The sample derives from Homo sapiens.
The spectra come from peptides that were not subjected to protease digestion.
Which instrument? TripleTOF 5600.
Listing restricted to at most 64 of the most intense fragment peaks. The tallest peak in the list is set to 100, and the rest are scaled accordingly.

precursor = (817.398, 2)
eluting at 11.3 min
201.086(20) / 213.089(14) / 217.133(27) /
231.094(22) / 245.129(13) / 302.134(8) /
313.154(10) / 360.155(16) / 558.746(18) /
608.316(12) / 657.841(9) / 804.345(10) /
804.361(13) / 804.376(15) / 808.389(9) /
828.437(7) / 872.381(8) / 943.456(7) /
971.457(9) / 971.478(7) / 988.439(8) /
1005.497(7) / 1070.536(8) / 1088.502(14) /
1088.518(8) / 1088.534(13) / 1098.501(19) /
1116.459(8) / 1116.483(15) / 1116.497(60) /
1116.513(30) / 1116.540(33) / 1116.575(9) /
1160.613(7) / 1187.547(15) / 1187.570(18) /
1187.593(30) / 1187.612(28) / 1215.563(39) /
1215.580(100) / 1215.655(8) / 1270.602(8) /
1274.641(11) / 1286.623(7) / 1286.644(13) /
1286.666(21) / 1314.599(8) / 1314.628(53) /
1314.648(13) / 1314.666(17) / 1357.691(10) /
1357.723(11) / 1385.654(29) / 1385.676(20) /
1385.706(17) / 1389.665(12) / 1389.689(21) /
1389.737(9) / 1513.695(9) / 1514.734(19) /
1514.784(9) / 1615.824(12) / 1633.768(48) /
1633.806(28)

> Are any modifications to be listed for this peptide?
No reportable modification.

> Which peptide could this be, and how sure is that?
1. PFDNSSRPSQVVAET | firm

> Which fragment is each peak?
217.133  a2
231.094  y2-H2O
245.129  b2
302.134  y3-H2O
313.154  internal-PSQ
360.155  b3
558.746  b10²⁺
804.361  b7
808.389  p-H2O²⁺
988.439  b9
1088.518  a10
1098.501  b10-H2O
1116.513  b10
1160.613  y11
1215.580  b11
1274.641  y12
1314.648  b12
1357.691  a13
1385.676  b13
1389.665  y13
1514.734  b14

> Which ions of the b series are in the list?
b2, b3, b7, b9, b10, b11, b12, b13 and b14.

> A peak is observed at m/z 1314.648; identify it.
The peak at m/z 1314.648 belongs to b12, i.e. the first 12 residues (PFDNSSRPSQVV), charge 1+.

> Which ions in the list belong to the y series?
y11, y12 and y13.